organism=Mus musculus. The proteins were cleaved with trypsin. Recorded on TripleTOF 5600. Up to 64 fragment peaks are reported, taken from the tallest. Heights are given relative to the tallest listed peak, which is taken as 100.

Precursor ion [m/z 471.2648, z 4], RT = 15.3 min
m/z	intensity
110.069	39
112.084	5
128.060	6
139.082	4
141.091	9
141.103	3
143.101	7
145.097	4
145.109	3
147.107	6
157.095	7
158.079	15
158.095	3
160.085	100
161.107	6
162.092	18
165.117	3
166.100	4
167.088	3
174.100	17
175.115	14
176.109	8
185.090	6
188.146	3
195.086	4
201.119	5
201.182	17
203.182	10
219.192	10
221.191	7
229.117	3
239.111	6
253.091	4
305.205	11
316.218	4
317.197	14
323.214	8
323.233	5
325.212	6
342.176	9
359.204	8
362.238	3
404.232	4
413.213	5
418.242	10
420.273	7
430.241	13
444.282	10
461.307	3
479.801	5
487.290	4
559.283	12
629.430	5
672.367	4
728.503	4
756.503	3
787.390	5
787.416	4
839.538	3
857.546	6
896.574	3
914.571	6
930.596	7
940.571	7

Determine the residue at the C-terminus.
Arginine, written R.

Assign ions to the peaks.
- y(3)+, 359.204
- y(4)+, 430.241
- y(5)+, 559.283
- y(6)+, 672.367
- y(7)+, 787.390
- b(1)+, 461.307
- b(4)+, 756.503
- b(5)+, 857.546
- b(6)++, 479.801
- b(8)+++, 404.232
- y(1)-NH3+, 158.095
- y(3)-NH3+, 342.176
- y(4)-NH3+, 413.213
- b(5)-H2O+, 839.538
- b(5)-H2O++, 420.273
- a(3)+, 629.430
- a(4)+, 728.503
- Imm-H, 110.069

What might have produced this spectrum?
(itraq8)-RPVVTTHDLEAPSR
Estimated probability: 99%